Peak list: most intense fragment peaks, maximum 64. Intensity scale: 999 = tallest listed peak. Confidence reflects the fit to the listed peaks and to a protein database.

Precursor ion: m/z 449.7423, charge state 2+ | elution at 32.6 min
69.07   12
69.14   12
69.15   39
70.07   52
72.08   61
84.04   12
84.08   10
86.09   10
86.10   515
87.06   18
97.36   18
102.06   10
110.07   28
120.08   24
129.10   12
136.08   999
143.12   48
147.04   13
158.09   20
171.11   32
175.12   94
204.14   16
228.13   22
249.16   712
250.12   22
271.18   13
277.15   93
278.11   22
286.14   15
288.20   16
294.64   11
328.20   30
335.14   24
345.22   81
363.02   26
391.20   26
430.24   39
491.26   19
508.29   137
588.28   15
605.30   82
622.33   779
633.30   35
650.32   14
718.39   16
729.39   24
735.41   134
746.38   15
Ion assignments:
175.12,y1+
288.20,y2+
345.22,y3+
508.29,y4+
622.33,y5+
735.41,y6+
277.15,b2+
391.20,b3+
158.09,y1-NH3+
271.18,y2-NH3+
328.20,y3-NH3+
491.26,y4-NH3+
605.30,y5-NH3+
718.39,y6-NH3+
249.16,a2+
143.12,GI-CO internal
171.11,GI internal
228.13,IN internal
278.11,NY internal
335.14,NYG internal
86.10,immonium L/I
87.06,immonium N
136.08,immonium Y
Best candidate: YINYGIR
Confidence: 99%
Chemical formula: C42H63N11O11
Bond coverage: 6 of 6
Species: Paracoccus denitrificans

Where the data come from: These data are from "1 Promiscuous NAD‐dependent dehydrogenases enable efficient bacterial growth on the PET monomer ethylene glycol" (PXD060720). Sample from Paracoccus denitrificans SD1. Sample conditions: material: cells. Cleavage enzyme: trypsin. Mass spectrometer: Orbitrap Exploris 480. Fragmentation method: HCD.